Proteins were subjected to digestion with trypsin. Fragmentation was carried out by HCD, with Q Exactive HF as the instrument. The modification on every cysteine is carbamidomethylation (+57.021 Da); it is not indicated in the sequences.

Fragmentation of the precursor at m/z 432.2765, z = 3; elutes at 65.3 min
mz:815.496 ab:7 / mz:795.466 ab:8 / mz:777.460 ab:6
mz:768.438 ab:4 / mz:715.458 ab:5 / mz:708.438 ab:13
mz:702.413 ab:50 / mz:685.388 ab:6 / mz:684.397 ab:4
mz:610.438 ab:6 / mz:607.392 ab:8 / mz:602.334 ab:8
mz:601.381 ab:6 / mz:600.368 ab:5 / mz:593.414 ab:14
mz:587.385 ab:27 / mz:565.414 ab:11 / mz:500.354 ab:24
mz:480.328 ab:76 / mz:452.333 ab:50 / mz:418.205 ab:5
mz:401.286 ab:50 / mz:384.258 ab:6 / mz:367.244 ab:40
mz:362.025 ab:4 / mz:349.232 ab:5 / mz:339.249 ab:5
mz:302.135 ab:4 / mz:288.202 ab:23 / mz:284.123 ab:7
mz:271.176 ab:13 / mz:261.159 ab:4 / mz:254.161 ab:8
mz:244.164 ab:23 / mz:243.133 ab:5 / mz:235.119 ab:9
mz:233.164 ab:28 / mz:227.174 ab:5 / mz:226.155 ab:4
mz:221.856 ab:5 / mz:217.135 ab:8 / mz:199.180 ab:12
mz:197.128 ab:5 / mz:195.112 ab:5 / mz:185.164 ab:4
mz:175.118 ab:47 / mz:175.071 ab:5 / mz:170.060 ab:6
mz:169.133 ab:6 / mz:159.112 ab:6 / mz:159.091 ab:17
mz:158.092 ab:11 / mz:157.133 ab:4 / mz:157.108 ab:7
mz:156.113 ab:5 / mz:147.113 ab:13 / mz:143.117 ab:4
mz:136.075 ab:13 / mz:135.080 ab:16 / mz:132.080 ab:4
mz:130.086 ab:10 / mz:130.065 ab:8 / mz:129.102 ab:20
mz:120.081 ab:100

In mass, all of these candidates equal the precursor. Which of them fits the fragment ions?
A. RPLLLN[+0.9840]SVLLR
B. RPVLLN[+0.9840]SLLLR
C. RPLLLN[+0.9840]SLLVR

The answer is RPLLLN[+0.9840]SVLLR, option A. How many b and y ions match? 13 for A, 4 for B and 11 for C.

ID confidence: 99%
Fragment annotation: y1-H2O (157.108); y1-NH3 (158.092); y1 (175.118); LL-CO internal (199.180); LL internal (227.174); b2 (254.161); y2-NH3 (271.176); N[+0.9840]SV-H2O internal (284.123); y2 (288.202); N[+0.9840]SV internal (302.135); a3 (339.249); b3-H2O (349.232); b3 (367.244); y3-NH3 (384.258); y3 (401.286); a4 (452.333); b4 (480.328); y4 (500.354); a5 (565.414); y5 (587.385); b5 (593.414); y6-H2O (684.397); y6-NH3 (685.388); y6 (702.413); b6 (708.438); b7-H2O (777.460); b7 (795.466); y7 (815.496)